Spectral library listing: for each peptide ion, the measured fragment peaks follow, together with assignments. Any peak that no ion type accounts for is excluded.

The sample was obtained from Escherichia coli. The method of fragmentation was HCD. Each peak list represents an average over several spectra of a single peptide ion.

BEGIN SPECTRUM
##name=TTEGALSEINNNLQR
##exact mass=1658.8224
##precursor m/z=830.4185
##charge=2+
[157.134 4] <int. AL-CO>
[159.077 4] <int. EG-CO>
[173.129 6] <int. LS-CO>
[175.107 14] <a2>
[175.120 25] <y1>
[183.113 3] <int. LS-H2O>
[185.092 34] <b2-H2O>
[185.129 5] <int. AL>
[187.071 9] <int. EG>
[201.124 10] <int. LS>
[203.102 18] <b2>
[213.086 6] <int. TE-H2O>
[217.082 4] <int. SE>
[231.097 7] <int. TE>
[240.098 4] <int. EGA-H2O>
[258.108 18] <int. EGA>
[270.108 7] <int. TEG-H2O>
[288.118 10] <int. TEG>
[303.177 11] <y2>
[314.135 12] <b3-H2O>
[359.156 7] <int. TEGA>
[371.154 8] <b4-H2O>
[416.262 7] <y3>
[432.209 6] <a5>
[442.192 14] <b5-H2O>
[460.204 9] <b5>
[530.306 9] <y4>
[555.277 8] <b6-H2O>
[644.350 12] <y5>
[741.365 7] <y6-NH3>
[758.391 40] <y6>
[871.475 38] <y7>
[1000.518 34] <y8>
[1070.529 10] <y9-NH3>
[1087.550 100] <y9>
[1200.634 48] <y10>
[1271.672 11] <y11>
[1328.695 25] <y12>
[1457.736 12] <y13>
END SPECTRUM
Confidence: 0.99